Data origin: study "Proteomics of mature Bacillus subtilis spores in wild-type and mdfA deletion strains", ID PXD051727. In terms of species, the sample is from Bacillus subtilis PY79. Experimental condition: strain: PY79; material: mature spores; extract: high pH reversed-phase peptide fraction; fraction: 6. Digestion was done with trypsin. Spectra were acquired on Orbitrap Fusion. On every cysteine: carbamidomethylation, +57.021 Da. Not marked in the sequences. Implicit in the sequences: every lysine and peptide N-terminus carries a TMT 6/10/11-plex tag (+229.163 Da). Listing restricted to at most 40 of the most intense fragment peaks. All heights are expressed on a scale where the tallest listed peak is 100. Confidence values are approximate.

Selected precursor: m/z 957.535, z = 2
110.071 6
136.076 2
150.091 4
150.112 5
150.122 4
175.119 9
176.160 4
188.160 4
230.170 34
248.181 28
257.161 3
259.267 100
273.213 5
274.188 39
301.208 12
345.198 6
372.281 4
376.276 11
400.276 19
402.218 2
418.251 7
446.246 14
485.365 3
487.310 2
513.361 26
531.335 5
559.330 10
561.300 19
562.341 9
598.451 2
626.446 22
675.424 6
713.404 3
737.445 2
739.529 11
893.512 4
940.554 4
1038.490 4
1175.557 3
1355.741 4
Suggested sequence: AVLLLHGFTGN[Deamidated]TADVR 0.95
Share of listed intensity explained: 48%
Bond coverage: 9 of 15
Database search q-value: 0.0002
Annotation: y2 (274.188), cleaved tag (230.170), b3 (513.361), b4 (626.446), y5 (561.300), b2 (400.276), b1 (301.208), b5 (739.529), y1 (175.119), H immonium (110.071), a1 (273.213), y10 (1038.490), a2 (372.281), a3 (485.365), y2-NH3 (257.161), y11 (1175.557), a4 (598.451)